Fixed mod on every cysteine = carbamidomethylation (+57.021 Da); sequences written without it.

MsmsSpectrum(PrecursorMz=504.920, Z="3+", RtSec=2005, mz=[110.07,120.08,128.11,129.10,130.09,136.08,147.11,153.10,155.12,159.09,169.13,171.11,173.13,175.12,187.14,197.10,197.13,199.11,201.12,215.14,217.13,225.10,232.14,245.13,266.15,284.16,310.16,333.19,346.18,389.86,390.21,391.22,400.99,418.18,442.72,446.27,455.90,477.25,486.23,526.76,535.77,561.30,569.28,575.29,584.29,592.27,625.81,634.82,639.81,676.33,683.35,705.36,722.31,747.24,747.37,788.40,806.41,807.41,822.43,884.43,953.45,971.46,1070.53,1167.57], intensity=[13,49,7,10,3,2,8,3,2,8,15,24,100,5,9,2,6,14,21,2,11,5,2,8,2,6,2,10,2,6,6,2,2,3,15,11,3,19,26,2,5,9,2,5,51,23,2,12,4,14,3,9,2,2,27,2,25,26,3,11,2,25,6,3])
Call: FPTPVSHADDLTGR
Certainty: 99%
Could also be: none in contention
Chemical formula: C66H101N19O22; Calculated monoisotopic mass: 1511.7369 Da; Bond coverage: 13 of 13; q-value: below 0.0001; Species: Gibberella zeae; Order not shown by the fragments: none
Fragment ions: imm. H (110.07), imm. F (120.08), PV-CO internal (169.13), PT-CO internal (171.11), y1 (175.12), LT-CO internal (187.14), SH-CO internal (197.10), PV internal (197.13), PT internal (199.11), LT internal (215.14), a2 (217.13), SH internal (225.10), y2 (232.14), b2 (245.13), PVS-H2O internal (266.15), PVS internal (284.16), y3 (333.19), b3 (346.18), y11+++ (389.86), y8++ (442.72), y4 (446.27), y13+++ (455.90), y9++ (486.23), y10-H2O++ (526.76), y10++ (535.77), y5 (561.30), y11-H2O++ (575.29), y11++ (584.29), y12-H2O++ (625.81), y12++ (634.82), y6 (676.33), y13++ (683.35), y7 (747.37), y8 (884.43), y9-H2O (953.45), y9 (971.46), y10 (1070.53), y11 (1167.57)

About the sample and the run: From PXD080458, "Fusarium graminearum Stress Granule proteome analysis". The biological material was derived from Fusarium graminearum. Stress granule-enriched fraction separated by SDS-PAGE; bands excised and trypsin digested; EASY-nLC-1000 with PepMap C18, 90 min gradient; Q Exactive, positive mode, data-dependent top-10 HCD. Experimental condition: extract: stress granule-enriched fraction. The peptides come from proteins digested with trypsin. MS used: Q Exactive.